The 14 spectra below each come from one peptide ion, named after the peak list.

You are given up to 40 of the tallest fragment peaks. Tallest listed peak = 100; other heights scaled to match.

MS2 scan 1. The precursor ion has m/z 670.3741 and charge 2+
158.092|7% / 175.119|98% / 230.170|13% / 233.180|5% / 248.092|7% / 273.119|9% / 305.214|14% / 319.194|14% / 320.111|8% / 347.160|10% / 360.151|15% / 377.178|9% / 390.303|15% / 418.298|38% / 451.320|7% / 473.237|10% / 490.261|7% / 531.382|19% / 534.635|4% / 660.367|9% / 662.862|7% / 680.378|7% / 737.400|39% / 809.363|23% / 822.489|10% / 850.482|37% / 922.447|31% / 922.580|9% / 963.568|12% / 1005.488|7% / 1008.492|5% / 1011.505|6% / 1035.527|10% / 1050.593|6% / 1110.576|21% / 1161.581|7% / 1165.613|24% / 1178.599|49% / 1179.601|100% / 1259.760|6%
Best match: [+304.2071]-LLC[+45.9877]GLLSDR, 0.90
Protein: Macrophage migration inhibitory factor (Mif, P34884)
Residues: 79-87
Assignments: 158.09 = y1-17; 175.12 = y1; 273.12 = y2-17; 305.21 = whole tag; 320.11 = int. LC[+45.9877]G; 360.15 = y3-17; 377.18 = y3; 390.30 = a1; 418.30 = b1; 473.24 = y4-17; 490.26 = y4; 531.38 = b2; 660.37 = y6; 680.38 = b3; 737.40 = b4; 809.36 = y7; 822.49 = a5; 850.48 = b5; 922.45 = y8; 963.57 = b6; 1050.59 = b7

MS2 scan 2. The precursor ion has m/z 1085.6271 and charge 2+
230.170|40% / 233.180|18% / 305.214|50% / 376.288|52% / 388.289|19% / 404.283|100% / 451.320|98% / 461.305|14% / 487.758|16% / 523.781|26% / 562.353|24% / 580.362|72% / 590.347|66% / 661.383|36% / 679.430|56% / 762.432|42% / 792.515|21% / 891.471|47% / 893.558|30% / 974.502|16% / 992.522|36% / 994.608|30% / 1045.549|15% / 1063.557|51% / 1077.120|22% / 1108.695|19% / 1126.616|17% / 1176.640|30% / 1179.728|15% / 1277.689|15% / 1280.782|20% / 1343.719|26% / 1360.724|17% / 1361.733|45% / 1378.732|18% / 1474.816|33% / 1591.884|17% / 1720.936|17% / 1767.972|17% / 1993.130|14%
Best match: [TMTpro]-VGEATETALTTLVEK[TMTpro], 0.99
Formula: C83[13C]14H166N18[15N]4O32
Monoisotopic mass: 2169.2390 Da
Backbone bonds with an ion: 14 of 14
Protein: Sarcoplasmic/endoplasmic reticulum calcium ATPase 1 (Atp2a1, Q8R429)
Residues: 437-451
Assignments: 305.21 = whole tag; 376.29 = a1; 404.28 = b1; 451.32 = y1; 461.31 = b2; 562.35 = a3; 580.36 = y2; 590.35 = b3; 661.38 = b4; 679.43 = y3; 762.43 = b5; 792.52 = y4; 891.47 = b6; 893.56 = y5; 974.50 = b7-18; 992.52 = b7; 994.61 = y6; 1045.55 = b8-18; 1063.56 = b8; 1077.12 = precursor-17(2+); 1176.64 = b9; 1277.69 = b10; 1360.72 = b11-18; 1378.73 = b11

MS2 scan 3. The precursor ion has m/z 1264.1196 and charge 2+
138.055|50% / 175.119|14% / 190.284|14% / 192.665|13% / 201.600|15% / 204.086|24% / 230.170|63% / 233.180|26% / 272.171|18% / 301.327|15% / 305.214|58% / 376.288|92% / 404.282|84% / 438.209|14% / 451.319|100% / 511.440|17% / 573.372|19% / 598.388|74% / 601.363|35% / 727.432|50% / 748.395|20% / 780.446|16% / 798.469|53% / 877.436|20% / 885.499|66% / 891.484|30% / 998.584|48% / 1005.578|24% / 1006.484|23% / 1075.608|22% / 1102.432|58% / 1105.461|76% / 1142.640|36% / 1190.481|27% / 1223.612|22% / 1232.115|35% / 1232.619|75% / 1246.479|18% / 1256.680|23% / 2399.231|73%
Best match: [TMTpro]-VM[Oxidation]NM[Oxidation]EESNNGSLSAEFK[TMTpro], 0.99
Formula: C93[13C]14H173N23[15N]4O38S2
Monoisotopic mass: 2526.2227 Da
Backbone bonds with an ion: 9 of 16
Protein: Signal transducer and activator of transcription 3 (Stat3, P42227)
Residues: 393-409
Assignments: 305.21 = whole tag; 376.29 = a1; 404.28 = b1; 451.32 = y1; 598.39 = y2; 601.36 = b3-64; 727.43 = y3; 748.40 = b4-64; 798.47 = y4; 877.44 = b5-64; 885.50 = y5; 998.58 = y6; 1006.48 = b6-64; 1142.64 = y8; 1232.12 = precursor-64(2+); 1232.62 = precursor-64(2+) iso1; 1256.68 = y9

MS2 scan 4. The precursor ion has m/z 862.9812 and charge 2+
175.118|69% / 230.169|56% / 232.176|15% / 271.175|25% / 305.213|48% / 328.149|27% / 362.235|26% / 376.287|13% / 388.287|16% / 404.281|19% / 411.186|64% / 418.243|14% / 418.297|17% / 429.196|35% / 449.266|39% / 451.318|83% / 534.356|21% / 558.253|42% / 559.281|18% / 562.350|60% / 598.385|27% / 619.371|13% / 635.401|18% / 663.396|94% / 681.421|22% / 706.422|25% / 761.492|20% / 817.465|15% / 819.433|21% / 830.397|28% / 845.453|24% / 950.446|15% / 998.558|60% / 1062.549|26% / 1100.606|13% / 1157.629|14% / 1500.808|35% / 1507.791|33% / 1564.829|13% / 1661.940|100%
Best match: [TMTpro]-GSLTPGYM[Oxidation]FK[TMTpro], 0.99
Formula: C67[13C]14H127N13[15N]4O21S
Monoisotopic mass: 1723.9464 Da
Backbone bonds with an ion: 7 of 9
Protein: Kalirin (Kalrn, A2CG49)
Residues: 2134-2143
Assignments: 305.21 = whole tag; 362.24 = b1; 449.27 = b2; 451.32 = y1; 534.36 = a3; 562.35 = b3; 598.39 = y2; 635.40 = a4; 663.40 = b4; 681.42 = y3-64; 817.47 = b6; 998.56 = y6-64; 1062.55 = y6

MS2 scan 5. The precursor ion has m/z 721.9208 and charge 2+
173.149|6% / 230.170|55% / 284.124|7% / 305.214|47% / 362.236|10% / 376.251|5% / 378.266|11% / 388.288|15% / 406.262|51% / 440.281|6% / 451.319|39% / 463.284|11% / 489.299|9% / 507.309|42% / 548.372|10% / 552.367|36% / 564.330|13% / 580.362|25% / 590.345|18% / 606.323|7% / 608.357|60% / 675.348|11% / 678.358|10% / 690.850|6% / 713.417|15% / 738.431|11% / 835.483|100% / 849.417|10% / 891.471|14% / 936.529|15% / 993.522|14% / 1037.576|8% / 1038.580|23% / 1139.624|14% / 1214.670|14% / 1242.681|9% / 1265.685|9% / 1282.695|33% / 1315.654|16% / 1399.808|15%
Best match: [TMTpro]-TTTPGETK[TMTpro], 0.99
Formula: C50[13C]14H109N11[15N]4O21
Monoisotopic mass: 1441.8274 Da
Backbone bonds with an ion: 6 of 7
Protein: Armadillo repeat-containing protein 1 (Armc1, Q9D7A8)
Residues: 93-100
Assignments: 284.12 = int. PGE; 305.21 = whole tag; 378.27 = a1; 406.26 = b1; 451.32 = y1; 489.30 = b2-18; 507.31 = b2; 552.37 = y2; 580.36 = a3; 590.35 = b3-18; 608.36 = b3; 738.43 = y4; 835.48 = y5; 891.47 = b6; 936.53 = y6; 1037.58 = y7

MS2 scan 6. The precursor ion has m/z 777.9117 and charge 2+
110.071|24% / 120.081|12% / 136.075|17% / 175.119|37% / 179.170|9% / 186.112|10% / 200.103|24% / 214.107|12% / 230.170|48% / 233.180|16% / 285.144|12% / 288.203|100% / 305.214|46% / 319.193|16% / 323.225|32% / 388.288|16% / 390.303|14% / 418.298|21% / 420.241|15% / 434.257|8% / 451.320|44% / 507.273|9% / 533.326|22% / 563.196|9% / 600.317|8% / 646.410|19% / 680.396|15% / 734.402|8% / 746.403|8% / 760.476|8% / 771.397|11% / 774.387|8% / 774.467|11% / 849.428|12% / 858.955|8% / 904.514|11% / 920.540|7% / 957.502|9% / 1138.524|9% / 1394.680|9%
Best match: [+304.2071]-LFDTSSC[+45.9877]K[+304.2071], 0.90
Protein: Toll-like receptor 3 (Tlr3, Q99MB1)
Residues: 691-698
Assignments: 120.08 = F immonium; 305.21 = whole tag; 390.30 = a1; 418.30 = b1; 451.32 = y1; 600.32 = y2; 680.40 = b3; 774.39 = y4

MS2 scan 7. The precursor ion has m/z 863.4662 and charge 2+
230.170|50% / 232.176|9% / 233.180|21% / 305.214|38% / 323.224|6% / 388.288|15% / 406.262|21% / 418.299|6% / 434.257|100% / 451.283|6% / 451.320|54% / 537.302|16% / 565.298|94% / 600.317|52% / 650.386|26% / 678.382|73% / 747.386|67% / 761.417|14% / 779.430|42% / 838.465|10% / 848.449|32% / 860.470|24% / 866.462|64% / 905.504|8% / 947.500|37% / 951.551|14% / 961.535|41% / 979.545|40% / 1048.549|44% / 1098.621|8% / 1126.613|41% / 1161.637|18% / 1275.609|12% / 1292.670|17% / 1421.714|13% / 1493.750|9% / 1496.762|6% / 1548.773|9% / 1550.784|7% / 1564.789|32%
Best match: [+304.2071]-EMITSLFC[+45.9877]K[+304.2071], 0.90
Protein: Ryanodine receptor 1 (Ryr1, E9PZQ0)
Residues: 3038-3046
Assignments: 305.21 = whole tag; 406.26 = a1; 434.26 = b1; 451.32 = y1; 537.30 = a2; 565.30 = b2; 600.32 = y2; 650.39 = a3; 678.38 = b3; 747.39 = y3; 761.42 = b4-18; 779.43 = b4; 838.47 = a5; 848.45 = b5-18; 860.47 = y4; 866.46 = b5; 947.50 = y5; 951.55 = a6; 961.54 = b6-18; 979.55 = b6; 1048.55 = y6; 1098.62 = a7; 1126.61 = b7; 1161.64 = y7; 1275.61 = b8; 1292.67 = y8

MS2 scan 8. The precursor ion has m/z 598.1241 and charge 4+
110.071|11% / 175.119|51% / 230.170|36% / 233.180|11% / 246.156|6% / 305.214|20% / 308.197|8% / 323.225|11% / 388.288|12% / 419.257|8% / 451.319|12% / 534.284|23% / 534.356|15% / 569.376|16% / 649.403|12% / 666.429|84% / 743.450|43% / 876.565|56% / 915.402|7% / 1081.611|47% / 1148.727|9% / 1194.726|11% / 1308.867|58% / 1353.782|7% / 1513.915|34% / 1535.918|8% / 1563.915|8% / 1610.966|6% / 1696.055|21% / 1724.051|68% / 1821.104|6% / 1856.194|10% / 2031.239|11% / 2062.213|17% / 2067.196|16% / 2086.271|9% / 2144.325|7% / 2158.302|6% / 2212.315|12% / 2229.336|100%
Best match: [TMTpro]-NDK[TMTpro]DK[TMTpro]PLPPLLAR, 0.99
Formula: C90[13C]21H188N22[15N]6O28
Monoisotopic mass: 2388.4675 Da
Backbone bonds with an ion: 10 of 12
Protein: Chromodomain-helicase-DNA-binding protein 4 (Chd4, Q6PDQ2)
Residues: 1387-1399
Assignments: 175.12 = y1; 246.16 = y2; 305.21 = whole tag; 308.20 = int. PLP; 419.26 = b1; 534.28 = b2; 569.38 = y5; 649.40 = y6-17; 666.43 = y6; 876.57 = y8; 1081.61 = b4; 1308.87 = y9; 1513.92 = b5; 1610.97 = b6; 1696.06 = a7; 1724.05 = b7; 1821.10 = b8; 1856.19 = y11; 2031.24 = b10; 2144.33 = b11

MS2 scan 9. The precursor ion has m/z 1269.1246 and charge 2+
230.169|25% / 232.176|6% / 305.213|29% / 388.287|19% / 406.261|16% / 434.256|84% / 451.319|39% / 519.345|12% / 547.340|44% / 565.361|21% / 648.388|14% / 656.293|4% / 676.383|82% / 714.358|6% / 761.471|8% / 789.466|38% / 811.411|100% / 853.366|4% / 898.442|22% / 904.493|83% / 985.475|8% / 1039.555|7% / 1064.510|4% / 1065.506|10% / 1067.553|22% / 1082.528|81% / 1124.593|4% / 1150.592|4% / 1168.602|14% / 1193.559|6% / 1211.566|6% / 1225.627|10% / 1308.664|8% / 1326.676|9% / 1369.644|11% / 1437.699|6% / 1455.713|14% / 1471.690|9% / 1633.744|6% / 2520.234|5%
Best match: [+304.2071]-EIEIDYTGTEPSSPC[+45.9877]NK[+304.2071], 0.90
Protein: Cell cycle control protein 50A (Tmem30a, Q8VEK0)
Residues: 77-93
Assignments: 305.21 = whole tag; 406.26 = a1; 434.26 = b1; 451.32 = y1; 519.35 = a2; 547.34 = b2; 565.36 = y2; 648.39 = a3; 676.38 = b3; 714.36 = y3; 761.47 = a4; 789.47 = b4; 811.41 = y4; 898.44 = y5; 904.49 = b5; 985.48 = y6; 1039.56 = a6; 1064.51 = y7-18; 1065.51 = y7-17; 1067.55 = b6; 1082.53 = y7; 1150.59 = b7-18; 1168.60 = b7; 1193.56 = y8-18; 1211.57 = y8; 1225.63 = b8; 1308.66 = b9-18; 1326.68 = b9; 1369.64 = y10; 1437.70 = b10-18; 1455.71 = b10; 1633.74 = y12

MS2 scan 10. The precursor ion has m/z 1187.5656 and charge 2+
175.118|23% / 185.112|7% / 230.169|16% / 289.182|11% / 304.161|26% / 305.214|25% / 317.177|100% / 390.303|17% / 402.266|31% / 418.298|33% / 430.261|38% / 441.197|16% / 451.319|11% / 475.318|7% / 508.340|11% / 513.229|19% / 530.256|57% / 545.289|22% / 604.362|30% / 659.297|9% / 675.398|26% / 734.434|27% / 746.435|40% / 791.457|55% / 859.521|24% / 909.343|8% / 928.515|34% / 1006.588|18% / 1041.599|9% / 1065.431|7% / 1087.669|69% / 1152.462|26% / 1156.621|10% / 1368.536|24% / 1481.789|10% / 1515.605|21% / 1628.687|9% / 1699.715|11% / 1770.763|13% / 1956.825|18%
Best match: [+304.2071]-LGEAALFSESGVC[+45.9877]TEPEER, 0.90
Assignments: 175.12 = y1; 304.16 = y2; 305.21 = whole tag; 390.30 = a1; 418.30 = b1; 475.32 = b2; 513.23 = y4-17; 530.26 = y4; 604.36 = b3; 659.30 = y5; 675.40 = b4; 746.44 = b5; 859.52 = b6; 909.34 = y7; 1006.59 = b7; 1065.43 = y9; 1152.46 = y10; 1368.54 = y12; 1515.61 = y13; 1628.69 = y14; 1699.72 = y15; 1770.76 = y16; 1956.83 = y18

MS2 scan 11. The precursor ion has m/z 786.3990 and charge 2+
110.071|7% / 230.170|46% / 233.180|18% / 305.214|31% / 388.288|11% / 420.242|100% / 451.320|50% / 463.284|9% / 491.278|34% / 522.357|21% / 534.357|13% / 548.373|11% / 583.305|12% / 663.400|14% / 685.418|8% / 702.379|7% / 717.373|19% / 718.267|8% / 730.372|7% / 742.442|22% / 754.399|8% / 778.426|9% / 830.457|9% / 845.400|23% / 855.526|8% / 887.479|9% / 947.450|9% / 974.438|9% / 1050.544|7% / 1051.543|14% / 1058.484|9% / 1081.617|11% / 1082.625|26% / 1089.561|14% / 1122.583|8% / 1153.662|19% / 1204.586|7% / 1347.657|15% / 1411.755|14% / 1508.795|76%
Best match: [TMTpro]-DYFDEM[Oxidation]K[TMTpro], 0.99
Formula: C58[13C]14H108N10[15N]4O22S
Monoisotopic mass: 1570.7834 Da
Backbone bonds with an ion: 6 of 6
Protein: Sorting nexin-7 (Snx7, Q9CY18)
Residues: 216-222
Assignments: 305.21 = whole tag; 420.24 = b1; 451.32 = y1; 534.36 = y2-64; 583.31 = b2; 663.40 = y3-64; 702.38 = a3; 730.37 = b3; 754.40 = precursor-64(2+); 778.43 = y4-64; 845.40 = b4; 974.44 = b5

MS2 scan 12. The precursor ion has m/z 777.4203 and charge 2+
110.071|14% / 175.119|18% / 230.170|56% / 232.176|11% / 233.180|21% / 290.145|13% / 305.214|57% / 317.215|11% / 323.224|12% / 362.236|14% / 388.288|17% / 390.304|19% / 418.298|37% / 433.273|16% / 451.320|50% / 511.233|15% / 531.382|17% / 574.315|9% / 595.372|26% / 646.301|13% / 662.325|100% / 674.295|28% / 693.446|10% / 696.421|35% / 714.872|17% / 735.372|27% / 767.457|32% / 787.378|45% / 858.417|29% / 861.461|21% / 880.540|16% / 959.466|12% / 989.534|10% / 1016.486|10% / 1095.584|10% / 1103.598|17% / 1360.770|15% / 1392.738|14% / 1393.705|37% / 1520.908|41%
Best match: [+304.2071]-GC[+45.9877]YLATGSK[+304.2071], 0.90
Protein: Gem-associated protein 5 (Gemin5, Q8BX17)
Residues: 239-247
Assignments: 305.21 = whole tag; 362.24 = b1; 451.32 = y1; 511.23 = b2; 595.37 = y3; 646.30 = a3; 674.30 = b3; 696.42 = y4; 767.46 = y5; 787.38 = b4; 858.42 = b5; 880.54 = y6; 959.47 = b6; 1016.49 = b7

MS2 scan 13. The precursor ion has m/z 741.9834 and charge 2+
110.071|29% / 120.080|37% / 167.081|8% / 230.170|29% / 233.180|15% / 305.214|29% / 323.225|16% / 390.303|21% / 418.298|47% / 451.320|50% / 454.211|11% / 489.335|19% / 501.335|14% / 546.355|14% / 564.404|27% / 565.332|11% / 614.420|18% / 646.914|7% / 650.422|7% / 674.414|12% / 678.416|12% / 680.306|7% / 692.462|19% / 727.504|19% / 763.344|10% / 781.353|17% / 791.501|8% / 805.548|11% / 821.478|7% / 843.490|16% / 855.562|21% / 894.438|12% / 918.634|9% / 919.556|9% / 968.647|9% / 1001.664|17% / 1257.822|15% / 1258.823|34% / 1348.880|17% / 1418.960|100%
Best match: [TMTpro]-LM[Oxidation]LLQIK[TMTpro], 0.99
Formula: C56[13C]14H125N11[15N]4O16S
Monoisotopic mass: 1481.9501 Da
Backbone bonds with an ion: 6 of 6
Protein: Supervillin (Svil, Q8K4L3)
Residues: 1399-1405
Assignments: 305.21 = whole tag; 390.30 = a1; 418.30 = b1; 451.32 = y1; 501.34 = b2-64; 564.40 = y2; 565.33 = b2; 614.42 = b3-64; 650.42 = a3; 678.42 = b3; 692.46 = y3; 727.50 = b4-64; 791.50 = b4; 805.55 = y4; 855.56 = b5-64; 918.63 = y5; 919.56 = b5; 968.65 = b6-64; 1001.66 = y6-64

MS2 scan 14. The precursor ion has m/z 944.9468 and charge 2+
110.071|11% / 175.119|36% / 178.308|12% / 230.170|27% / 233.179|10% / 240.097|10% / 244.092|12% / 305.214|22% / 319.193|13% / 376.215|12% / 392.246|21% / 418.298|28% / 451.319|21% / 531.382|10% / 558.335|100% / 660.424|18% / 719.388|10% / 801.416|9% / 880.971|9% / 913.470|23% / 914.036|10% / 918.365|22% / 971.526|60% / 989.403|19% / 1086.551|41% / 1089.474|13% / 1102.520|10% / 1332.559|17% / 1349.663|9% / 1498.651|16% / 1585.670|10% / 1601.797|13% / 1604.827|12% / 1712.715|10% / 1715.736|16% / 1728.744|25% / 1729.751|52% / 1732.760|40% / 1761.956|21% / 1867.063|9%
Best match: [+304.2071]-SC[+45.9877]FDDAVQDIAQAR, 0.90
Protein: Kelch domain-containing protein 4 (Klhdc4, Q921I2)
Residues: 570-583
Assignments: 175.12 = y1; 305.21 = whole tag; 392.25 = b1; 558.34 = y5; 801.42 = y7; 918.37 = b5; 971.53 = y9; 989.40 = b6; 1086.55 = y10; 1498.65 = b11-17

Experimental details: Taxonomy: Mus musculus. The peptides come from proteins digested with trypsin. MS used: Orbitrap Fusion Lumos.